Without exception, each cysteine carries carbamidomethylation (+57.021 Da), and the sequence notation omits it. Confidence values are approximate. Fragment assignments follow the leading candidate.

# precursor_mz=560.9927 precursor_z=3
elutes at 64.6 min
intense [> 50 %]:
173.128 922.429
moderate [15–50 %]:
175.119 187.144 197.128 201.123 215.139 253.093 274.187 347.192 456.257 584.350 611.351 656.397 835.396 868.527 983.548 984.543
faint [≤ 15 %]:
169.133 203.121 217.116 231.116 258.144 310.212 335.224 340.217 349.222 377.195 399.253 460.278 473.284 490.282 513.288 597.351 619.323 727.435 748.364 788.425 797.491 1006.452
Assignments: y2-H2O at 258.144, int(PVI) at 310.212, b6-H2O(2+) at 340.217, y3 at 347.192, b6(2+) at 349.222, b4 at 456.257, y4 at 460.278, b10(2+) at 513.288, b5 at 584.350, b12(2+) at 611.351, y6 at 656.397, y7 at 727.435, y10 at 984.543
Suggested sequence: RIADKLGAEAPVIAEK
Estimated probability: 90%
Mods: none; Formula: C74H129N21O23; Monoisotopic mass: 1679.9570 Da; Precursor mass error: -0.4 ppm; Bonds covered: 7 of 15; From protein: DNA polymerase I (polA, Q5LLS7); Location: 290-305

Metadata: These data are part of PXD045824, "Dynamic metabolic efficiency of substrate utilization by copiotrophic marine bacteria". Organisms in this study: Alteromonas macleodii and Ruegeria pomeroyi DSS-3. Sample details: strain: DSS-3; material: cells; medium: acetate. Peptides were produced with trypsin as the protease. Recorded on Orbitrap Fusion.